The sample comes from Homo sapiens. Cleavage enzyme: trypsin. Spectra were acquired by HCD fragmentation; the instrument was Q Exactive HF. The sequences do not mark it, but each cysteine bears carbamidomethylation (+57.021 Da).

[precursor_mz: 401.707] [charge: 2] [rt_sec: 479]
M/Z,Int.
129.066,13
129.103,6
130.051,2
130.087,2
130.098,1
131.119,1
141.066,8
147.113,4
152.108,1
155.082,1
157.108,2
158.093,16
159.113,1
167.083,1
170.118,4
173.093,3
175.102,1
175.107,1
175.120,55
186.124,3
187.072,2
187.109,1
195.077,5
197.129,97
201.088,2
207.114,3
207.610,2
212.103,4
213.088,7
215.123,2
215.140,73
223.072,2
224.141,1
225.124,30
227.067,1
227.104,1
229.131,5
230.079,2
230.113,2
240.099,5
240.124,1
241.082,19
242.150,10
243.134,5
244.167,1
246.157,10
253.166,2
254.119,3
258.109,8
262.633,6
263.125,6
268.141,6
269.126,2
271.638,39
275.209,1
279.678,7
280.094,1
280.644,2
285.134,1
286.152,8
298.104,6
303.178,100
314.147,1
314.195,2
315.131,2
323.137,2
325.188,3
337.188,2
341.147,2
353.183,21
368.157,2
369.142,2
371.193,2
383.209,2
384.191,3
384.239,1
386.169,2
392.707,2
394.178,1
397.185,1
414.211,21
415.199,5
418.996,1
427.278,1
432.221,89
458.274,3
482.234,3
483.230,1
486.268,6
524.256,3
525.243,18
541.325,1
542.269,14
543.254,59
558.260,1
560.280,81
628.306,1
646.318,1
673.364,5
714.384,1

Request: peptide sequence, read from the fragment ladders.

The 2+ precursor at m/z 401.707 corresponds to a neutral mass of 801.399 Da.

y ladder, read from the C-terminal end, beginning with water plus a proton (19.018):
y1 175.120: +156.102 = R
y2 246.157: +71.037 = A
y3 303.178: +57.021 = G
y4 432.221: +129.043 = E
y5 560.280: +128.059 = Q
y6 673.364: +113.084 = L/I
Interval from the last y ion to the full peptide (MH+): 129.04 = E

b series (read from the N-terminus; start 1.007, a proton):
b2 243.134: +242.127 = a gap consistent with E + L/I, or K + N
b3 371.193: +128.059 = Q

The peptide in the match is ELQEGAR, at 801.398 Da by calculation. The masses do not tell L from I, so that choice is not read from the ladders.

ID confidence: firm, 99%
Assignments: 129.066 [internal GA], 157.108 [y1-H2O], 158.093 [y1-NH3], 175.120 [y1], 187.072 [internal EG], 207.610 [y4-H2O 2+], 215.140 [a2], 225.124 [b2-H2O], 229.131 [y2-NH3], 230.113 [internal QE-CO], 240.099 [internal QE-H2O], 242.150 [internal LQ], 243.134 [b2], 246.157 [y2], 258.109 [internal QE], 271.638 [y5-H2O 2+], 280.644 [y5 2+], 286.152 [y3-NH3], 303.178 [y3], 315.131 [internal QEG], 337.188 [y6 2+], 353.183 [b3-H2O], 371.193 [b3], 386.169 [internal QEGA], 414.211 [y4-H2O], 415.199 [y4-NH3], 432.221 [y4], 542.269 [y5-H2O], 543.254 [y5-NH3], 560.280 [y5], 673.364 [y6]